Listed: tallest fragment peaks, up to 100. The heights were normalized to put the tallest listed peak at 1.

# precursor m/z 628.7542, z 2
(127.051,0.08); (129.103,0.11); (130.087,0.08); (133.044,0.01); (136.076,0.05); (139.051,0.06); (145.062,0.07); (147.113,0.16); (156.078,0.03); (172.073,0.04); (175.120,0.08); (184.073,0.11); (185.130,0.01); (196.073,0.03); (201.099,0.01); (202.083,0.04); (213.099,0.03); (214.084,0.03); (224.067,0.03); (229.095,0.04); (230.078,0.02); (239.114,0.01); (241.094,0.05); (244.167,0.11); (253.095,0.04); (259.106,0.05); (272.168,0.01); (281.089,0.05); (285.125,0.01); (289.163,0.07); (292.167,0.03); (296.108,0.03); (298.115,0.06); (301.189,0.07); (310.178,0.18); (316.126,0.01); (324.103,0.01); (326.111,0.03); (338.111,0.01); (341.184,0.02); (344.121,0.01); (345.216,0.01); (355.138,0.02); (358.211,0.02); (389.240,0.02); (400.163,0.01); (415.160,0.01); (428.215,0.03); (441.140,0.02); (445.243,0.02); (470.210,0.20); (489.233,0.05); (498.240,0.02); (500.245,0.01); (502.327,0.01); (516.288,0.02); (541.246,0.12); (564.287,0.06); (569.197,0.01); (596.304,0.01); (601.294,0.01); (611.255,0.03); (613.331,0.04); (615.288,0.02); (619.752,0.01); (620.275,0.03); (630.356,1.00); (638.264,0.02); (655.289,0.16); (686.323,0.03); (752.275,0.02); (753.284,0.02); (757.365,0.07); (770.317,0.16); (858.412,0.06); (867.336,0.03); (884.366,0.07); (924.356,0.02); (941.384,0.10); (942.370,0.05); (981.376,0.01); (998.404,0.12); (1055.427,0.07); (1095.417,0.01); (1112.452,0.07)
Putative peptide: GSGGGGNDNAC[Carbamidomethyl]YK 99%
Formula: C48H73N17O21S; Calculated monoisotopic mass: 1255.4888 Da; Mass error: +4.0 ppm; Bonds covered: 11 of 12; Measured neutral mass: 1255.494 Da; Stretches of unproven order: G1-S2
Identified fragments: {"127.05": "b2-H2O", "129.10": "y1-H2O", "130.09": "y1-NH3", "133.04": "Imm-C(cam)", "136.08": "Imm-Y", "145.06": "b2", "147.11": "y1", "172.07": "int. GN", "184.07": "b3-H2O", "202.08": "b3", "229.10": "int. GGN", "230.08": "int. ND", "241.09": "b4-H2O", "259.11": "b4", "292.17": "y2-H2O", "296.11": "int. C[Carbamidomethyl]Y-CO", "298.12": "b5-H2O", "310.18": "y2", "316.13": "b5", "324.10": "int. C[Carbamidomethyl]Y", "344.12": "int. NDN", "355.14": "b6-H2O", "415.16": "int. NDNA", "470.21": "y3", "541.25": "y4", "619.75": "prec-H2O^2", "638.26": "y5-NH3", "655.29": "y5", "753.28": "y6-NH3", "770.32": "y6", "867.34": "y7-NH3", "884.37": "y7", "924.36": "y8-NH3", "941.38": "y8", "981.38": "y9-NH3", "998.40": "y9", "1055.43": "y10", "1095.42": "y11-NH3", "1112.45": "y11"}

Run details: Origin (species): Arabidopsis thaliana. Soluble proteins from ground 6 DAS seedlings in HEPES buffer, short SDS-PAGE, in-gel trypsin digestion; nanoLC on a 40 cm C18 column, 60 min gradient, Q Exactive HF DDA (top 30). Cleaved with trypsin.